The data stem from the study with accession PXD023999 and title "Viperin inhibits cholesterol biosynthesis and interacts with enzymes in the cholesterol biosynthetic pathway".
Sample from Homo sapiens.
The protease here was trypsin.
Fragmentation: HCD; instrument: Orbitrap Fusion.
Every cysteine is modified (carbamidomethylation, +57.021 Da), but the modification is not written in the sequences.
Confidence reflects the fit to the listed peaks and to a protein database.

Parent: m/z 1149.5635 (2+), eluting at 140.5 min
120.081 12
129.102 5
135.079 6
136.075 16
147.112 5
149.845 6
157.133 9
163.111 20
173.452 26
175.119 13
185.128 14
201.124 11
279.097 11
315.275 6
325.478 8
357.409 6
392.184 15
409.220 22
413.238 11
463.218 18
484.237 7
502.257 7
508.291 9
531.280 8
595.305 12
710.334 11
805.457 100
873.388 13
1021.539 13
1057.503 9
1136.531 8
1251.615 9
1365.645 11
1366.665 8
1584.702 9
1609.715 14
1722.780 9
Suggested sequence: ALLDYLDENTETDPSLVFSR
Match confidence: confident
Modified residues: none
Elemental formula: C101H156N24O37
Theoretical neutral mass: 2297.1063 Da
Precursor error: +2.7 ppm
Taxon: Homo sapiens
Assignments:
120.081 12 imm F
129.102 5 unassigned
135.079 6 unassigned
136.075 16 imm Y
147.112 5 unassigned
149.845 6 unassigned
157.133 9 a2
163.111 20 unassigned
173.452 26 unassigned
175.119 13 y1
185.128 14 b2
201.124 11 SL internal
279.097 11 DY internal
315.275 6 unassigned
325.478 8 unassigned
357.409 6 unassigned
392.184 15 LDY internal
409.220 22 y3
413.238 11 b4
463.218 18 unassigned
484.237 7 unassigned
502.257 7 unassigned
508.291 9 y4
531.280 8 unassigned
595.305 12 unassigned
710.334 11 unassigned
805.457 100 y7
873.388 13 unassigned
1021.539 13 y9
1057.503 9 y18²⁺
1136.531 8 unassigned
1251.615 9 y11
1365.645 11 y12
1366.665 8 unassigned
1584.702 9 unassigned
1609.715 14 y14
1722.780 9 unassigned